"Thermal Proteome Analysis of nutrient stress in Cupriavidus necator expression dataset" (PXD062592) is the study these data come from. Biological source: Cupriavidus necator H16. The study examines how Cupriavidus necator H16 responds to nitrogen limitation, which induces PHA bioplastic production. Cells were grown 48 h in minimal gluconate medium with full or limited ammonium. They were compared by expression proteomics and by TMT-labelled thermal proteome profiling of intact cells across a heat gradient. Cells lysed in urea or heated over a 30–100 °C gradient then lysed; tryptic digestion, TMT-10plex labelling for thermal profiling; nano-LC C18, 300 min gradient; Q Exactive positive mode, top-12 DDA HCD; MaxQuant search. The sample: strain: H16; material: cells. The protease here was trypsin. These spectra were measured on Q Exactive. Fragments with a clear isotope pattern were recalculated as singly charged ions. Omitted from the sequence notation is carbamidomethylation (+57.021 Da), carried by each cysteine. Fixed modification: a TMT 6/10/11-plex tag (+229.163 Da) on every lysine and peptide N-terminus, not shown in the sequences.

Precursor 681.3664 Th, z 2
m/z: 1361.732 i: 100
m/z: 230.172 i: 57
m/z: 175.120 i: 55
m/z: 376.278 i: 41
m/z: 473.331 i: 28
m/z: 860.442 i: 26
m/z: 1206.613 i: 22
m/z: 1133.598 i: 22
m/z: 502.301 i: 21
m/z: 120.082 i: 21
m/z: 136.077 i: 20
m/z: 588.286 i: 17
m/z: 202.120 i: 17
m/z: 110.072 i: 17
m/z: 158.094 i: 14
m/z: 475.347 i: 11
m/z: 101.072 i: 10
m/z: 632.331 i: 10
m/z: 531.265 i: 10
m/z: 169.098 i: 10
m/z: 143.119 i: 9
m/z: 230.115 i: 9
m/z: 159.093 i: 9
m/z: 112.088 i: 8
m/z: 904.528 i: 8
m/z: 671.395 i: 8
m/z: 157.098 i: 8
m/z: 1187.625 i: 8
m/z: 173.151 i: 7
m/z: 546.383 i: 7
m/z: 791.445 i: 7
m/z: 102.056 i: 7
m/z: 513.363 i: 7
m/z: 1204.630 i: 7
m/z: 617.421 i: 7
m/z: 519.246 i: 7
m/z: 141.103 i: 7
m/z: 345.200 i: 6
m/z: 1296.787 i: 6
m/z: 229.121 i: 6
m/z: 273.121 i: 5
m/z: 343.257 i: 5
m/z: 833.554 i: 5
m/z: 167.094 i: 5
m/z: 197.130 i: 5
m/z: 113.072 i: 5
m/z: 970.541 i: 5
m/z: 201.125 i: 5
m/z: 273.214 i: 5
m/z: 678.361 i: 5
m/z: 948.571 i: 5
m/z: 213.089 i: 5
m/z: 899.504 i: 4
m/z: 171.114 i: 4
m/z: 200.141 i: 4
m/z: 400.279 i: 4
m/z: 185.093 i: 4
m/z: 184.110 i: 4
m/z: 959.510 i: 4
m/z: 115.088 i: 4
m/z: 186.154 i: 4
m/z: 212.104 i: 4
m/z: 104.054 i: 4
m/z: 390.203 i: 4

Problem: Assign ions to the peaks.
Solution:
175.120  y1 +R
502.301  y4 +VLD
390.203  b1 +C
519.246  b2 +E
632.331  b3 +L
860.442  b5 +ID
959.510  b6 +V
1187.625  b8 +LD
158.094  y1-NH3
273.121  y2-NH3
1361.732  parent
102.056  immonium E
112.088  immonium R-NH3
230.172  cleaved tag

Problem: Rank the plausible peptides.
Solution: CELIDVLDR [99%]

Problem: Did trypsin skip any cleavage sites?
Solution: No missed cleavages.

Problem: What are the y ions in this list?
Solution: y1 and y4.

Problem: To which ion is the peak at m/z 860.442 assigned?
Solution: For m/z 860.442, the assignment is b5: the first 5 residues (CELID), charge 1+.

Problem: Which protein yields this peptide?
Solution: Ferredoxin--NADP reductase 1 (H16_A1199, Q0KCD1), residues 40 to 48.